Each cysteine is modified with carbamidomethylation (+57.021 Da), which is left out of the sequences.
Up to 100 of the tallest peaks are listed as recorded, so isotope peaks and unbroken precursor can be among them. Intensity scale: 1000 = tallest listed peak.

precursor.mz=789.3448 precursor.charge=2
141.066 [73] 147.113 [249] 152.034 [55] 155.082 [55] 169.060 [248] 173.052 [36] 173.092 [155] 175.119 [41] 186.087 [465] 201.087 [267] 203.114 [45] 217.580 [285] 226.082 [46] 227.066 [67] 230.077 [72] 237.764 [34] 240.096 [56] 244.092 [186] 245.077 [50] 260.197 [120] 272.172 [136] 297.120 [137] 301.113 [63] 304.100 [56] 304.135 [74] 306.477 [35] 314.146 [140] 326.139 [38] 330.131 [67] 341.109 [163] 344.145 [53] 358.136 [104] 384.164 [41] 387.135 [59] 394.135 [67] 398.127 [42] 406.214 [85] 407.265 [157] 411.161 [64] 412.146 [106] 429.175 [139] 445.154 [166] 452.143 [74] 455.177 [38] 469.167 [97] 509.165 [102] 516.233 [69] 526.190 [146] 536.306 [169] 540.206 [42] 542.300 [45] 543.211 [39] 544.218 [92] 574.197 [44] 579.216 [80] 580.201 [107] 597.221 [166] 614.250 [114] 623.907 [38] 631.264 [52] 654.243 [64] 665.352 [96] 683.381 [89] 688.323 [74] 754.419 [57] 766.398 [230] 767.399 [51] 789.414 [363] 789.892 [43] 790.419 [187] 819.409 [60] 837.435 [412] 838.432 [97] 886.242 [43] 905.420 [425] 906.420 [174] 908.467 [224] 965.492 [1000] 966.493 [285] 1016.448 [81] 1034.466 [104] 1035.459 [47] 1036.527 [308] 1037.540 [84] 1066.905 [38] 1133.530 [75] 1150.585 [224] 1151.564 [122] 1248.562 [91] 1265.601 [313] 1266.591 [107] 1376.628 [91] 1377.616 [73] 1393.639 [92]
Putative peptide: AEEDVEPECIMQK (0.99)
PTMs: only the fixed ones | Matched intensity: 18% | Backbone bonds with an ion: 7 of 12 | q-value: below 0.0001 | Protein: Drebrin-like protein (DBNL, A6H7G2) | Protein's organism: Bos taurus | Residues the ladder does not order: A1-E2, P7-I10, M11-Q12
Assignments:
y1 +K: 147.11
y3 +MQ: 406.21
y7: 905.42
y8 +E: 1034.47
y9 +V: 1133.53
y10 +D: 1248.56
b2 +AE: 201.09
b3 +E: 330.13
b4 +D: 445.15
b5 +V: 544.22
y8-H2O: 1016.45
a2: 173.09
a5: 516.23
y7 M+1: 906.42
Probable co-eluting peptide: GQQDNAGAATEEFIK (2+, m/z 789.87): b2 186.09, y2 260.20, b3 314.15, y3 407.27, b4 429.18, y4 536.31, b6 614.25, y5 665.35, y6 766.40, y7 837.44, y8 908.47, y9 965.49, y10 1036.53, y12 1265.60

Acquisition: Taxon: Bos taurus. Experimental condition: material: anterior pituitary; time: 21 weeks of age. The enzyme used for digestion was trypsin. Instrument: Q Exactive HF; fragmentation: HCD.